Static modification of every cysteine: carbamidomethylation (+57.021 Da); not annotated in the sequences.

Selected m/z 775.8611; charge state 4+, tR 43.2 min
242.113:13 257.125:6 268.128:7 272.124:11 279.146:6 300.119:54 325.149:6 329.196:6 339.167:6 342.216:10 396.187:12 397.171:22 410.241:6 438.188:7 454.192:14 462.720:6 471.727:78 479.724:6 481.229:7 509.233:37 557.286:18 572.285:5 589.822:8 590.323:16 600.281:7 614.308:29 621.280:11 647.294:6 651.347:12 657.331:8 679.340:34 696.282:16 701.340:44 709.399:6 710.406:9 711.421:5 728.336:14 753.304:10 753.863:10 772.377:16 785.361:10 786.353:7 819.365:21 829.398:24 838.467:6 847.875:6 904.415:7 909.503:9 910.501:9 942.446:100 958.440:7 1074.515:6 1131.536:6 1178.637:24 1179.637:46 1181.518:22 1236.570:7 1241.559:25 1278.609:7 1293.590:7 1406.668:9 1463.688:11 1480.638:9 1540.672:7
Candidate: GLP[Oxidation]GPP[Oxidation]GAP[Oxidation]GPQGFQGPP[Oxidation]GEP[Oxidation]GEP[Oxidation]GASGPMGPR (prob. 0.35); alternatively anything else (prob. 0.65)
Matched peaks:
P[Oxidation]GA internal 242.11
P[Oxidation]GP internal 268.13
y5++ 279.15
P[Oxidation]GE internal 300.12
GPP[Oxidation]G internal 325.15
y3 329.20
PP[Oxidation]GA internal 339.17
P[Oxidation]GPQ internal 396.19
PP[Oxidation]GE internal 397.17
y10-H2O++ 462.72
y10++ 471.73
P[Oxidation]GPP[Oxidation]GA internal 509.23
y5 557.29
P[Oxidation]GPQGF internal 600.28
y6 614.31
y13++ 621.28
a8 651.35
b8 679.34
y7 701.34
y8 772.38
y17++ 819.37
y9 829.40
y18++ 847.88
y10 942.45
b12 1074.52
b13 1131.54
y13 1241.56
b14 1278.61
b15 1406.67
b16 1463.69
y16 1540.67

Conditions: The analysed material came from Homo sapiens. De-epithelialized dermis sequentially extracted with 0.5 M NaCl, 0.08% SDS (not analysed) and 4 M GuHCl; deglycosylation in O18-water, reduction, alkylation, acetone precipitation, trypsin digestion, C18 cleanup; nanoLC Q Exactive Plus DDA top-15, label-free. Sample conditions: material: dermis (de-epithelialized skin); extract: 4 M guanidine hydrochloride (integral ECM fraction). Digestion protease: trypsin.